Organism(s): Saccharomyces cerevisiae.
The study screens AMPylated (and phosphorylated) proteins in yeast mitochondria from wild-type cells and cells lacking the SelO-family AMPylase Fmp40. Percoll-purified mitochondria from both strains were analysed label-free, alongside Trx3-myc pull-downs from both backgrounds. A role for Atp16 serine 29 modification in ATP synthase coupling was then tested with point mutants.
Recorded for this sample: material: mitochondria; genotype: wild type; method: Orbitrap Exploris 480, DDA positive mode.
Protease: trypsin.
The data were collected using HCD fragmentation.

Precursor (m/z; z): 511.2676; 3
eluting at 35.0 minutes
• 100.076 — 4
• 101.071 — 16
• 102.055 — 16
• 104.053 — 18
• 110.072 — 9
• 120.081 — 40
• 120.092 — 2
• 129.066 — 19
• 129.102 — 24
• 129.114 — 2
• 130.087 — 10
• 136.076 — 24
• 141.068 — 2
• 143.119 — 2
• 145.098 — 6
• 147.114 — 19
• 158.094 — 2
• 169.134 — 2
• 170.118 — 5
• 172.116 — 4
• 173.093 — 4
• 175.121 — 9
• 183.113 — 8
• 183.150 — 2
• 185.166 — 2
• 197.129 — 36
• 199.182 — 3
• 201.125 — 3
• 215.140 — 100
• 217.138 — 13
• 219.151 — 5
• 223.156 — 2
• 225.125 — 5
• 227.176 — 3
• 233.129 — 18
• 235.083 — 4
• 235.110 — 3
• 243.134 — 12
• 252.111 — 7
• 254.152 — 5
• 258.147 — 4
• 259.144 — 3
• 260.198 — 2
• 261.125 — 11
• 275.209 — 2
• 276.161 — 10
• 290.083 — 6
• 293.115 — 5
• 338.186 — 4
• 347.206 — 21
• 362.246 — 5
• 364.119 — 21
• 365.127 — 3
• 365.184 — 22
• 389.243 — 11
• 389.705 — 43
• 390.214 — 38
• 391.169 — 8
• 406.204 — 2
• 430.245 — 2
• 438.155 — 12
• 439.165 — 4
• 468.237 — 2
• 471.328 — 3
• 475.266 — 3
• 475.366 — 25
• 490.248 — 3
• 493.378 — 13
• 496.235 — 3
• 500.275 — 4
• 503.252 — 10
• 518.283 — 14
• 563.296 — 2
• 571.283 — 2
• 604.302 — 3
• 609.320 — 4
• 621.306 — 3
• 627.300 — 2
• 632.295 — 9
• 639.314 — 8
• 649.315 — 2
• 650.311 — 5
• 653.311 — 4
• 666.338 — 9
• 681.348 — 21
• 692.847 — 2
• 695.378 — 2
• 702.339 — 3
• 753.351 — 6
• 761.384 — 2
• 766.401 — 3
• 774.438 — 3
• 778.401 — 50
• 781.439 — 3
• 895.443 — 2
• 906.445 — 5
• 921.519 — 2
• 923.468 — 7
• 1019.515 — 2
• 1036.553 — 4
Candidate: MLNHLGLNEYATR (90%)
Modifications: none; Chemical formula: C66H106N20O20S; Mass error: +12.8 ppm; Intensity explained: 24%; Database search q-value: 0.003; Taxon: Saccharomyces cerevisiae; Measured neutral mass: 1530.781 Da; Order taken from the database: M1-H4, E9-Y10
Fragment ions: 102.055 Imm-E | 104.053 Imm-M | 110.072 Imm-H | 129.114 Imm-R | 136.076 Imm-Y | 158.094 y1-NH3 | 175.121 y1 | 217.138 a2 | 259.144 y2-NH3 | 276.161 y2 | 347.206 y3 | 390.214 b7++ | 468.237 a4 | 496.235 b4 | 503.252 b9-NH3++ | 609.320 b5 | 621.306 y5-H2O | 639.314 y5 | 649.315 b6-NH3 | 666.338 b6 | 753.351 y6 | 906.445 y8-NH3 | 923.468 y8 | 1019.515 y9-NH3 | 1036.553 y9